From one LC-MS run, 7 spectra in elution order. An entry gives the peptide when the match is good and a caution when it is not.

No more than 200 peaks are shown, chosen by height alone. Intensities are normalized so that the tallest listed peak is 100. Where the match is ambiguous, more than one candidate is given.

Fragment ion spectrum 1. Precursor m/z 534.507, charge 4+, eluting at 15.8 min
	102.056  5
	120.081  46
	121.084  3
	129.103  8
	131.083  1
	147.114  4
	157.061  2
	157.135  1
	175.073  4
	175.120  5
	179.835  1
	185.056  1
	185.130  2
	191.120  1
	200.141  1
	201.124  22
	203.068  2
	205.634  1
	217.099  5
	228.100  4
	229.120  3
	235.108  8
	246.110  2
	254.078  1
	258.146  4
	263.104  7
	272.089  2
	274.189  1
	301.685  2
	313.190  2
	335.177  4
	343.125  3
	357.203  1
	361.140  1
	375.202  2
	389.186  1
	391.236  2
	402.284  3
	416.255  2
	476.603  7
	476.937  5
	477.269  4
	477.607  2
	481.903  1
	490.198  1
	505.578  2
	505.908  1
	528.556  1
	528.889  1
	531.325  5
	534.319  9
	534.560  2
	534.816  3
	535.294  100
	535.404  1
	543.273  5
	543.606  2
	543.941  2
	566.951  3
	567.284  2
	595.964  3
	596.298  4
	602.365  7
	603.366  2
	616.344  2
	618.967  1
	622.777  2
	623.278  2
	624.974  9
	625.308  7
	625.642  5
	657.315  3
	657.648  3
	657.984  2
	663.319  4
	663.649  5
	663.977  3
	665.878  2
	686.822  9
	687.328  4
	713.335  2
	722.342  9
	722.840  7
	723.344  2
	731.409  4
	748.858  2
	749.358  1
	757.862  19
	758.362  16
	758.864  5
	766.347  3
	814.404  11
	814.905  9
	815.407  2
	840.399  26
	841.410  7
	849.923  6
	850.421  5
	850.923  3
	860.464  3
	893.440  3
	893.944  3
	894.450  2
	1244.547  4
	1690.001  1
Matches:
1) FDSSALAAKD(-18.01)GDDEEAEKVR	long shot, 30%
2) FDSSALAAKDGD(-18.01)DEEAEKVR	long shot, 30%
3) FDSSALAAKDGDD(-18.01)EEAEKVR	long shot, 30%
Annotated peaks (first sequence): 102.056 -> E immonium; 120.081 -> F immonium; 121.084 -> F immonium isotope; 157.061 -> internal SS-H2O; 157.135 -> internal AL-CO; 175.073 -> internal SS; 175.120 -> y1; 185.056 -> internal DS-H2O; 185.130 -> internal AL; 200.141 -> internal AK; 203.068 -> internal DS; 228.100 -> internal SSA-H2O; 235.108 -> a2; 246.110 -> internal SSA; 258.146 -> internal EK; 263.104 -> b2; 274.189 -> y2; 301.685 -> y5++; 357.203 -> y6-H2O++; 361.140 -> internal DSSA; 402.284 -> y3; 481.903 -> y13+++; 490.198 -> b5-H2O; 505.578 -> y14+++; 505.908 -> y14+++ isotope; 531.325 -> y4; 543.273 -> y15+++; 543.606 -> y15+++ isotope; 543.941 -> y15+++ 2nd isotope; 566.951 -> y16+++; 567.284 -> y16+++ isotope; 595.964 -> y17+++; 596.298 -> y17+++ isotope; 602.365 -> y5; 603.366 -> y5 isotope; 622.777 -> y11++; 623.278 -> y11++ isotope; 624.974 -> y18+++; 625.308 -> y18+++ isotope; 625.642 -> y18+++ 2nd isotope; 663.319 -> y19+++; 663.649 -> y19+++ isotope; 663.977 -> y19+++ 2nd isotope; 686.822 -> y12++; 687.328 -> y12++ isotope; 713.335 -> y13-H2O++; 722.342 -> y13++; 722.840 -> y13++ isotope; 723.344 -> y13++ 2nd isotope; 731.409 -> y6; 748.858 -> y14-H2O++; 749.358 -> y14-H2O++ isotope; 757.862 -> y14++; 758.362 -> y14++ isotope; 758.864 -> y14++ 2nd isotope; 814.404 -> y15++; 814.905 -> y15++ isotope; 815.407 -> y15++ 2nd isotope; 849.923 -> y16++; 850.421 -> y16++ isotope; 850.923 -> y16++ 2nd isotope; 893.440 -> y17++; 893.944 -> y17++ isotope; 894.450 -> y17++ 2nd isotope; 1244.547 -> y11

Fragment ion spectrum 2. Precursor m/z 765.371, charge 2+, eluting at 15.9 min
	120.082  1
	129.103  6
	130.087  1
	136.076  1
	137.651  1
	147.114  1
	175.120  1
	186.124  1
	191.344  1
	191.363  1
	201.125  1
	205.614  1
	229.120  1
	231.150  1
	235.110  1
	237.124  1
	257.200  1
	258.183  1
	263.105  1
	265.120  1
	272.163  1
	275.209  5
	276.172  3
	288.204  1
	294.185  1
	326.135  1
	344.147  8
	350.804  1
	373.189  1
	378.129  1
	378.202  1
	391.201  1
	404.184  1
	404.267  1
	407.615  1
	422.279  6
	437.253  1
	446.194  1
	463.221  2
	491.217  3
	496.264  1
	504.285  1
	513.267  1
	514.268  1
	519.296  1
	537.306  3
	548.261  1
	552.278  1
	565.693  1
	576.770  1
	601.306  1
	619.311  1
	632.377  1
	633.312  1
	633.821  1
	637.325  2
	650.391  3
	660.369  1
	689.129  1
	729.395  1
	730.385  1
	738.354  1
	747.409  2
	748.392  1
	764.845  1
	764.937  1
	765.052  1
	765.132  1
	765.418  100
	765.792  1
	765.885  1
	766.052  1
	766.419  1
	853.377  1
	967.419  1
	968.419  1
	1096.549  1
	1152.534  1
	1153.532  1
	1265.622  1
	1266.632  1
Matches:
1) TYLGKNDADDYVR	very likely, 90%
Modified residues: none
Share of listed intensity explained: 3%
Annotated peaks: 136.076 -> Y immonium; 175.120 -> y1; 237.124 -> a2; 265.120 -> b2; 378.202 -> b3; 437.253 -> y3; 548.261 -> y9++; 552.278 -> y4; 576.770 -> y10++; 633.312 -> y11++; 738.354 -> y6; 853.377 -> y7; 967.419 -> y8; 968.419 -> y8 isotope; 1152.534 -> y10; 1153.532 -> y10 isotope; 1265.622 -> y11; 1266.632 -> y11 isotope

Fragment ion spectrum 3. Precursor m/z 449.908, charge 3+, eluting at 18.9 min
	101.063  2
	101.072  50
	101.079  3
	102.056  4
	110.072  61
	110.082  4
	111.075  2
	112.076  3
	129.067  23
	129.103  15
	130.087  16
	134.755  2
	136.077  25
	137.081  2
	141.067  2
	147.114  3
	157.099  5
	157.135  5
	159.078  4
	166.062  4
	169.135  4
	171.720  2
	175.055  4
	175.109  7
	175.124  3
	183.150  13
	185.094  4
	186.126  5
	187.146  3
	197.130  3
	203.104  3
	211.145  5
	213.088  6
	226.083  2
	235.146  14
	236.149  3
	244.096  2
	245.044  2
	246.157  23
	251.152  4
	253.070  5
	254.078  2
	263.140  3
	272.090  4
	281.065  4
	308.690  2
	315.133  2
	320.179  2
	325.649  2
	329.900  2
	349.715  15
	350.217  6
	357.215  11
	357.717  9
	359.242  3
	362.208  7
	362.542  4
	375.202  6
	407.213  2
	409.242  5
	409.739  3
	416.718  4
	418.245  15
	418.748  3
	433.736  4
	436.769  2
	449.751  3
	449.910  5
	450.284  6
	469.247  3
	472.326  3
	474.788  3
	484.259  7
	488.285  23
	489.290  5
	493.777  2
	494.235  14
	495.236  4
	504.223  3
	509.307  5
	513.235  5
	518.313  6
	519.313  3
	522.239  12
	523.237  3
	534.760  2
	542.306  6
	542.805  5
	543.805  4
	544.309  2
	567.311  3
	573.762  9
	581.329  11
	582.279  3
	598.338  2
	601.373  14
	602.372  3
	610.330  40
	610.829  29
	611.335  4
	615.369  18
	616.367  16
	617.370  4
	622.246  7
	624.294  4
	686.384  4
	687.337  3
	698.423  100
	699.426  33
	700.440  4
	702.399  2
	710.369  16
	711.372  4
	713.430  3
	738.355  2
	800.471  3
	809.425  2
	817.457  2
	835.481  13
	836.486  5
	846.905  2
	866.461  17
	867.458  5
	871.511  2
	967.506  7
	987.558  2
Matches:
1) GADSS(-18.01)IHPLLEAR	long shot, 35%
2) GADS(-18.01)SIHPLLEAR	long shot, 30%
3) GAD(-18.01)SSIHPLLEAR	long shot, 20%
Annotated peaks (first sequence): 101.072 -> a2; 102.056 -> E immonium; 110.072 -> H immonium; 111.075 -> H immonium isotope; 129.067 -> b2; 183.150 -> internal PL-CO; 211.145 -> internal PL; 226.083 -> b3-H2O; 244.096 -> b3; 246.157 -> y2; 251.152 -> internal IH; 254.078 -> internal DSS(-18.01)-H2O; 272.090 -> internal DSS(-18.01); 325.649 -> b7++; 349.715 -> y6++; 350.217 -> y6++ isotope; 375.202 -> y3; 409.242 -> y7-H2O++; 418.245 -> y7++; 418.748 -> y7++ isotope; 449.910 -> p+++; 474.788 -> y8++; 488.285 -> y4; 489.290 -> y4 isotope; 513.235 -> b6; 601.373 -> y5; 602.372 -> y5 isotope; 610.330 -> y11++; 610.829 -> y11++ isotope; 611.335 -> y11++ 2nd isotope; 698.423 -> y6; 699.426 -> y6 isotope; 835.481 -> y7; 836.486 -> y7 isotope

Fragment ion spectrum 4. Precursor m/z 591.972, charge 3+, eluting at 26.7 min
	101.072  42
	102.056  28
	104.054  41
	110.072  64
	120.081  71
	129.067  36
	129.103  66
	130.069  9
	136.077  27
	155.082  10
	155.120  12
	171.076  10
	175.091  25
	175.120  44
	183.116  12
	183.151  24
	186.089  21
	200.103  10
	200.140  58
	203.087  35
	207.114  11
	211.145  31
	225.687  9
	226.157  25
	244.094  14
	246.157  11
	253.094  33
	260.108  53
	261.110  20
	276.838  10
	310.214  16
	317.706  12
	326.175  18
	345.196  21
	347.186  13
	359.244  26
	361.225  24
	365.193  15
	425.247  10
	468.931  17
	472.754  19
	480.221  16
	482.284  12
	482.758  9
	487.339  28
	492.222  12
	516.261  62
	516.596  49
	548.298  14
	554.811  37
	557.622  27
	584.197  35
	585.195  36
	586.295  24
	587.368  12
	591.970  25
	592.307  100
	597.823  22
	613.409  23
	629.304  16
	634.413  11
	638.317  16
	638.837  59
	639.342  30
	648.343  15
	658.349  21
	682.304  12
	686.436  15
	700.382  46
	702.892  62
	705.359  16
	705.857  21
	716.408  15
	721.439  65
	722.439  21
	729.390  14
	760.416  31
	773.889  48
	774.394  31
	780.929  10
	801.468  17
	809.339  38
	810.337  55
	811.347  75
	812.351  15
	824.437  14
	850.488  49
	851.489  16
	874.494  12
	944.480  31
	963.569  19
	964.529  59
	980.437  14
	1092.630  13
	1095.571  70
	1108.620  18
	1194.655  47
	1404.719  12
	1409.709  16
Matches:
1) NIHDW(+15.99)EIESFKLAR	likely, 75%
Annotated peaks: 102.056 -> E immonium; 110.072 -> H immonium; 120.081 -> F immonium; 175.120 -> y1; 200.140 -> a2; 246.157 -> y2; 317.706 -> y5++; 347.186 -> b3-H2O; 359.244 -> y3; 361.225 -> y6++; 365.193 -> b3; 480.221 -> b4; 482.284 -> y8++; 487.339 -> y4; 516.261 -> y12+++; 516.596 -> y12+++ isotope; 586.295 -> p-NH3+++; 591.970 -> p+++; 634.413 -> y5; 638.837 -> y10-H2O++; 639.342 -> y10-H2O++ isotope; 682.304 -> b5; 705.359 -> y11++; 705.857 -> y11++ isotope; 721.439 -> y6; 722.439 -> y6 isotope; 773.889 -> y12++; 774.394 -> y12++ isotope; 811.347 -> b6; 812.351 -> b6 isotope; 850.488 -> y7; 851.489 -> y7 isotope; 963.569 -> y8; 1092.630 -> y9; 1409.709 -> y11

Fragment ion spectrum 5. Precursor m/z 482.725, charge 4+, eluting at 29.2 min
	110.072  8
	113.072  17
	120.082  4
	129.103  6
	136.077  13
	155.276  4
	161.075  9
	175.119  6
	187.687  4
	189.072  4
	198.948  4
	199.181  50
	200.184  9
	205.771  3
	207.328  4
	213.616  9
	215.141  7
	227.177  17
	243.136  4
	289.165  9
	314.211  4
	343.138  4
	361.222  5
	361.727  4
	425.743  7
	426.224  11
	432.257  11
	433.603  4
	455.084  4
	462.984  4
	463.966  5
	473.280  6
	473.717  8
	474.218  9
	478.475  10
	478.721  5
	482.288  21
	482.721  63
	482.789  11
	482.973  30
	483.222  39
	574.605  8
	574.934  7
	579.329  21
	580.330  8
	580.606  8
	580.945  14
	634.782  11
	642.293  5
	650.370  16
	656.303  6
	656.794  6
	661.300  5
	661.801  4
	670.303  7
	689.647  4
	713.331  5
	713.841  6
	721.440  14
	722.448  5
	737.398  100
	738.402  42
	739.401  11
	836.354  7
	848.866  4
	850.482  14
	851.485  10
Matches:
1) GMADKLSGELLDAYHNR, carrying a calcium ion in place of two protons (+37.947 Da) at an undetermined site	very likely, 90%
Annotated peaks: 110.072 -> H immonium; 136.077 -> Y immonium; 161.075 -> a2; 175.119 -> y1; 189.072 -> b2; 213.616 -> y3++; 289.165 -> y2; 426.224 -> y3; 478.475 -> p-NH3++++; 478.721 -> p-NH3++++ isotope; 580.606 -> y15+++; 580.945 -> y15+++ isotope; 634.782 -> b12++; 656.794 -> y11++; 661.300 -> b13-H2O++; 661.801 -> b13-H2O++ isotope; 670.303 -> b13++; 713.331 -> y12++

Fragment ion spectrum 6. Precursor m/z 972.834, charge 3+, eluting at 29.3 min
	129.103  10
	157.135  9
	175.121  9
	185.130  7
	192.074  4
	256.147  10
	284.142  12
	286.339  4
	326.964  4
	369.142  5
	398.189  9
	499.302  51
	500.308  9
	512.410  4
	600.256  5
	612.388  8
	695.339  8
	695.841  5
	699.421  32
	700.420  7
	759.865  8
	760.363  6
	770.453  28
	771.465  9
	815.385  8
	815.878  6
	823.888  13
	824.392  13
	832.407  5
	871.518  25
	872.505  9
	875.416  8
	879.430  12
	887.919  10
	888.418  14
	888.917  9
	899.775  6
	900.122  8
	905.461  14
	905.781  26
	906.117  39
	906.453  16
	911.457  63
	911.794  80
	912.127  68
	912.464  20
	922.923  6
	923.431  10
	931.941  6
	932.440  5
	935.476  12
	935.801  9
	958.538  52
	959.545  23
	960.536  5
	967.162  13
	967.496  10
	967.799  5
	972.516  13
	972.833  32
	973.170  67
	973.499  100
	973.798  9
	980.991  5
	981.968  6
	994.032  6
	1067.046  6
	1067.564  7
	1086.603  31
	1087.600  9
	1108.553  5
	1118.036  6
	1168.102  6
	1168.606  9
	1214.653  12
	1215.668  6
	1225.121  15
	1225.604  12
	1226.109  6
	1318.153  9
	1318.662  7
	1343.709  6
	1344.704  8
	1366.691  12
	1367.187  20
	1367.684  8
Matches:
1) LAPWNW(+15.99)FKKEQEEQQSTASLPVQR	likely, 75%
Annotated peaks: 157.135 -> a2; 175.121 -> y1; 185.130 -> b2; 256.147 -> internal PW-CO; 284.142 -> internal PW; 398.189 -> internal PWN; 499.302 -> y4; 500.308 -> y4 isotope; 612.388 -> y5; 699.421 -> y6; 700.420 -> y6 isotope; 770.453 -> y7; 871.518 -> y8; 911.457 -> y22+++; 911.794 -> y22+++ isotope; 912.127 -> y22+++ 2nd isotope; 912.464 -> y22+++ 3rd isotope; 958.538 -> y9; 959.545 -> y9 isotope; 967.162 -> p-NH3+++; 967.496 -> p-NH3+++ isotope; 972.833 -> p+++; 973.170 -> p+++ isotope; 973.499 -> p+++ 2nd isotope; 1067.046 -> y18++; 1086.603 -> y10; 1087.600 -> y10 isotope; 1168.102 -> y19++; 1168.606 -> y19++ isotope; 1214.653 -> y11; 1225.121 -> y20++; 1318.153 -> y21++; 1318.662 -> y21++ isotope; 1343.709 -> y12; 1344.704 -> y12 isotope; 1366.691 -> y22++; 1367.187 -> y22++ isotope; 1367.684 -> y22++ 2nd isotope

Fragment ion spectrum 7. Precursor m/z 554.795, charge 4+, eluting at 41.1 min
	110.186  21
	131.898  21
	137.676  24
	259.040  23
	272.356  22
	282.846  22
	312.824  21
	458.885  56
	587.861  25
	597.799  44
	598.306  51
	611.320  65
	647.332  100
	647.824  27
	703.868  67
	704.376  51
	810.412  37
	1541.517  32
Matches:
1) RPEIDAQLVAENIALQLER + a potassium ion in place of a proton (+37.956 Da) (site open)	toss-up, 40%
Annotated peaks: 597.799 -> y10++; 598.306 -> y10++ isotope; 611.320 -> b5; 647.332 -> y11++; 703.868 -> y12++; 704.376 -> y12++ isotope; 810.412 -> b7

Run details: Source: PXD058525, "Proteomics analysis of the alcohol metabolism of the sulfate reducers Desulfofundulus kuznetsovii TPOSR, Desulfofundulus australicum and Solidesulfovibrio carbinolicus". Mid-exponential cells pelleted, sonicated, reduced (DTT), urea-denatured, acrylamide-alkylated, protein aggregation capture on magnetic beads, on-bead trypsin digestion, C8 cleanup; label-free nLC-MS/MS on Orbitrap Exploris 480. Sample conditions: material: cells; genotype: wild type; treatment: electron donor: ethanol; dose: 20 mM; medium: sulfate basal medium with cobalt and vitamin B12; time: mid-exponential phase. enzyme=trypsin. The instrument in this experiment was Orbitrap Exploris 480; ions were fragmented by HCD.